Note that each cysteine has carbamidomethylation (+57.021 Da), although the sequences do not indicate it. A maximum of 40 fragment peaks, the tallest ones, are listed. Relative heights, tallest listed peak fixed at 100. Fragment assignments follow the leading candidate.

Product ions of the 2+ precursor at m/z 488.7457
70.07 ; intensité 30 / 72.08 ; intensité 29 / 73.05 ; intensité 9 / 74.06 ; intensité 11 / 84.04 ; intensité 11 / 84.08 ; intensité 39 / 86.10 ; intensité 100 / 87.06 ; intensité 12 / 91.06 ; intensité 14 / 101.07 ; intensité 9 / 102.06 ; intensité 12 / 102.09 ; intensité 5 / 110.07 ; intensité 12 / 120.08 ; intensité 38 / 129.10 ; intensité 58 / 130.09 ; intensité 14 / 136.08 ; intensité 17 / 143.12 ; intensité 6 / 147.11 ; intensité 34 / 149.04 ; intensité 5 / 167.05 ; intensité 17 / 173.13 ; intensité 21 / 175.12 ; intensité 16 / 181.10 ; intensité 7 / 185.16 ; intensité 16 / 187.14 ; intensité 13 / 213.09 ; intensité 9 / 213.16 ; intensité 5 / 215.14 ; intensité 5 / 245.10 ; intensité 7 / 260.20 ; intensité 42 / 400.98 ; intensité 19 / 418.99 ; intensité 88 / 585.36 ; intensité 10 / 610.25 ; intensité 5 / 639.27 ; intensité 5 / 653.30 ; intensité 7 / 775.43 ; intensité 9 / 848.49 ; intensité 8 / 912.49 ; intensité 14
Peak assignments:
70.07 → immonium P
84.08 → immonium K-NH3
86.10 → immonium L/I
129.10 → y1-H2O
130.09 → y1-NH3
147.11 → y1
181.10 → b2-CH4SO
245.10 → b2
260.20 → y2
585.36 → y5
653.30 → b6-CH4SO
Best match: M(+15.99)PM(+15.99)PIDLK
Estimated confidence: 0.99
PTMs: oxidation on M1 and oxidation on M3; Formula: C42H73N9O13S2; Explained intensity: 44%; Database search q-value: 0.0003; Measured neutral mass: 975.477 Da

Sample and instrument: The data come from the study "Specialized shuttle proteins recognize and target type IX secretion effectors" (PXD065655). The sample originates from Flavobacterium johnsoniae. Sample conditions: strain: CJ1827 (streptomycin-resistant derivative of ATCC 17061); material: cell lysate; medium: Casitone Yeast Extract (CYE); extract: anti-GFP co-immunoprecipitation after DSSO cross-linking. Protein digestion was performed with trypsin. Instrument = Q Exactive Plus. The software merged each recognised isotope cluster into one peak at charge 1.